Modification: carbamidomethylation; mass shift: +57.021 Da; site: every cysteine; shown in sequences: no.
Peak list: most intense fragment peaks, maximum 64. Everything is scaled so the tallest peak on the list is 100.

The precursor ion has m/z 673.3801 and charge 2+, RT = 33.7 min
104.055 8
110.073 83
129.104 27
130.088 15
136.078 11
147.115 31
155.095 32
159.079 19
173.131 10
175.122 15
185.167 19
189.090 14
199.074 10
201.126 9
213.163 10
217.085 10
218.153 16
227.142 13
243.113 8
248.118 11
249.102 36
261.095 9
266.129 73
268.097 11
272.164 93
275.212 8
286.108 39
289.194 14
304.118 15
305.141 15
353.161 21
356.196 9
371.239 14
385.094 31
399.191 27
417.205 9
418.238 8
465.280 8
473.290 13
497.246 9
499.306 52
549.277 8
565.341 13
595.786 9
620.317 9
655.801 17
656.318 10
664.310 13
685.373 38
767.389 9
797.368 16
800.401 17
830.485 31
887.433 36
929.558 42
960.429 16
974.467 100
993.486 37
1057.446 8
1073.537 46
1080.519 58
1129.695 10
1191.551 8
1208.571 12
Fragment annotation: 147.115 (y1 +K), 275.212 (y2 +K), 830.485 (y7), 929.558 (y8 +V), 465.280 (y8 2+), 565.341 (y10 2+ +SI), 217.085 (b2 +DT), 304.118 (b3 +S), 417.205 (b4 +I), 129.104 (y1-H2O), 130.088 (y1-NH3), 199.074 (b2-H2O), 286.108 (b3-H2O), 399.191 (b4-H2O), 189.090 (a2)
Proposed peptide: DTSIVNEQALKK (prob. 99%)
Modifications: none
Stretches of unproven order: D1-T2, N6-L10
Another precursor seems to contribute: HQSPEFAMEAAK, 2+, precursor 673.32. Ions: 218.153 (y2), 266.129 (b2), 353.161 (b3), 418.238 (y4), 549.277 (y5), 620.317 (y6), 767.389 (y7), 797.368 (b7), 993.486 (y9), 1080.519 (y10)

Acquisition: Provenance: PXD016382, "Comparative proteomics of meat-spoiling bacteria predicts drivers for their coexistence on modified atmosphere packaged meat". Sample details: material: bacterial cells; medium: meat simulation medium; time: exponential growth phase. Enzyme: trypsin. The spectra come from Q Exactive HF-X, and fragmentation was by HCD.